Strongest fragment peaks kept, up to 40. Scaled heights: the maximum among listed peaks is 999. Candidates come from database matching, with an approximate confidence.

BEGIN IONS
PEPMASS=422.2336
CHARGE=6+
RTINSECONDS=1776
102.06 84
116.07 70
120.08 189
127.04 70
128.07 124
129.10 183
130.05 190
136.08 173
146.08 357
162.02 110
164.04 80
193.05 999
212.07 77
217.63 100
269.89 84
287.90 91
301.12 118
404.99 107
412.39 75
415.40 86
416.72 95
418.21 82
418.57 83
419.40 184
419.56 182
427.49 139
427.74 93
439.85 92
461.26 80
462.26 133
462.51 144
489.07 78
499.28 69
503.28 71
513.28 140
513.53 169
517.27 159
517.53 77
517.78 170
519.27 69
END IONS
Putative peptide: ARAYGFRGPGPQLRRGWRPSSR (prob. 0.60) or anything else (prob. 0.40)
Precursor neutral mass: 2527.358 Da
Matched peaks:
* 499.28 = y12+++
* 462.26 = b4
* 519.27 = b5
* 517.27 = b10++
* 419.40 = p-NH3^6
* 120.08 = F immonium
* 136.08 = Y immonium
* 419.56 = p-NH3^6 isotope
* 517.78 = b10++ isotope

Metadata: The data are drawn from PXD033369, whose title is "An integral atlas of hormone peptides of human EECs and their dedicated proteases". Biological source: Homo sapiens. Human ileum-derived organoids with doxycycline-inducible NEUROG3 were differentiated into enteroendocrine cells to study prohormone processing. CRISPR-Cas9 knockouts of hormone-processing proteases (PCSK1, PCSK2, PCSK1/PCSK2, CPE, CPB1 and others) were compared with parental and wild-type sibling clones by peptidomics of intracellular lysates and stimulated secretomes, in technical triplicates. Sample details: genotype: CPE knockout. Which protease was used? None; the peptides were measured undigested. Which instrument? Orbitrap Exploris 480.